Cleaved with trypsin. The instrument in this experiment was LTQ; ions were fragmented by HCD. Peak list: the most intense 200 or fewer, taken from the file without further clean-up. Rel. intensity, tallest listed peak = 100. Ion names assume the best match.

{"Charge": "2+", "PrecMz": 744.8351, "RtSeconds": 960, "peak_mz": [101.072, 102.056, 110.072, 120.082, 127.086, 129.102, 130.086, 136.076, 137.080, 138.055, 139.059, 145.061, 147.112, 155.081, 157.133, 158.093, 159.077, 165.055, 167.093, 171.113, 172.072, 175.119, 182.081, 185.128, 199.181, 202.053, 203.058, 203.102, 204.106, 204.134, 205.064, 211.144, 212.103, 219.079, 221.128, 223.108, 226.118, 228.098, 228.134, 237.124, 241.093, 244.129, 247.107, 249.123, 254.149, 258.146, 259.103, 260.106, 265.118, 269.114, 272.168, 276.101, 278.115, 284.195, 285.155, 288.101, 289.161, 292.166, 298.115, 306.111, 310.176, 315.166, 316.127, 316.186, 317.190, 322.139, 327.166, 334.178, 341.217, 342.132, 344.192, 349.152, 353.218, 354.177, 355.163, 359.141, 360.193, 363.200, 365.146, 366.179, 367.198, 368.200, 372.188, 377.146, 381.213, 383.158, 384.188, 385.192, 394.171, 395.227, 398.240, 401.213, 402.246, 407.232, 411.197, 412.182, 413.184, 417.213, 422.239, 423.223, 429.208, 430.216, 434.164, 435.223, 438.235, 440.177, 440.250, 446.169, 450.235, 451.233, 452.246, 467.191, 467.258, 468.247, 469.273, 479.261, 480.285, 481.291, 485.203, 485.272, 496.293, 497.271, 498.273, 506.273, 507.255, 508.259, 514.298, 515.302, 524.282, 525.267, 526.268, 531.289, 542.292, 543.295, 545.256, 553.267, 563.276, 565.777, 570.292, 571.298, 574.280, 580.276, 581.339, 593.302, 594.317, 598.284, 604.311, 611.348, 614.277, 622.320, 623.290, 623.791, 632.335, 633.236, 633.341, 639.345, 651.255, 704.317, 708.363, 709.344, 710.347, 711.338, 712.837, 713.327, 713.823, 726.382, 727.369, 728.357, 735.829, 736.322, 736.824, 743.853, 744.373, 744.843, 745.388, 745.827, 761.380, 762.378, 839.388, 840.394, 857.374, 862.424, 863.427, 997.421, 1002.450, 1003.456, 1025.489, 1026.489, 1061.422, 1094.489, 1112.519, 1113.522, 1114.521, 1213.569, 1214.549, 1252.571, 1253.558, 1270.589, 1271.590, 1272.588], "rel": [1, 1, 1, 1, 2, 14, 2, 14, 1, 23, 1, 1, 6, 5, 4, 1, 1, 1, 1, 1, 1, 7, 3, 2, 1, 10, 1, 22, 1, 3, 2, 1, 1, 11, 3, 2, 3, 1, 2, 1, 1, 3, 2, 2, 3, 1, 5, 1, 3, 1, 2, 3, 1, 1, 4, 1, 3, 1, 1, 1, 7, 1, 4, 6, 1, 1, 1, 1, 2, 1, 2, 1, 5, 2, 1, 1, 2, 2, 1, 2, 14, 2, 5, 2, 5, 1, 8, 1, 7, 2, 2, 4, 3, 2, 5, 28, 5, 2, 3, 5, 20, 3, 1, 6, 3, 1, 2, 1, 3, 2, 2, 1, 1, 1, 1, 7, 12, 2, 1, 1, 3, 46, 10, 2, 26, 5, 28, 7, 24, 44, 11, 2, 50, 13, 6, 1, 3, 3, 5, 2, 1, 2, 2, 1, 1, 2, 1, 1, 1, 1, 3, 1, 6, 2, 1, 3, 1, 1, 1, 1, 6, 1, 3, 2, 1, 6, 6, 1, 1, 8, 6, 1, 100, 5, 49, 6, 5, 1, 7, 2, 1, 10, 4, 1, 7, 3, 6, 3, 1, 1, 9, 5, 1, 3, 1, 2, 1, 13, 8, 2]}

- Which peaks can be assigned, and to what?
  175.119 y1 +R, 289.161 y2 +N, 402.246 y3 +L, 531.289 y4 +E, 632.335 y5 +T, 761.380 y6 +E, 862.424 y7 +T, 1025.489 y8 +Y, 1112.519 y9 +S, 1213.569 y10 +T, 1270.589 y11 +G, 219.079 b2 +AM(ox), 276.101 b3 +G, 377.146 b4 +T, 158.093 y1-NH3, 372.188 y6-H2O(2+), 598.284 y10-H2O(2+), 1252.571 y11-H2O, 1253.558 y11-NH3, 155.081 b2-CH4SO, 212.103 b3-CH4SO, 359.141 b4-H2O, 446.169 b5-H2O, 349.152 a4, 712.837 prec-CH4SO(2+), 735.829 prec-H2O(2+), 736.322 prec-NH3(2+), 102.056 imm(E), 136.076 imm(Y), 137.080 imm(Y) iso1, 633.341 y5 iso1, 736.824 prec-NH3(2+) iso1, 762.378 y6 iso1, 863.427 y7 iso1, 1026.489 y8 iso1, 1113.522 y9 iso1, 1114.521 y9 iso2, 1271.590 y11 iso1, 1272.588 y11 iso2

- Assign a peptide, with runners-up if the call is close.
  AM(ox)GTSYTETELNR - confident, 99%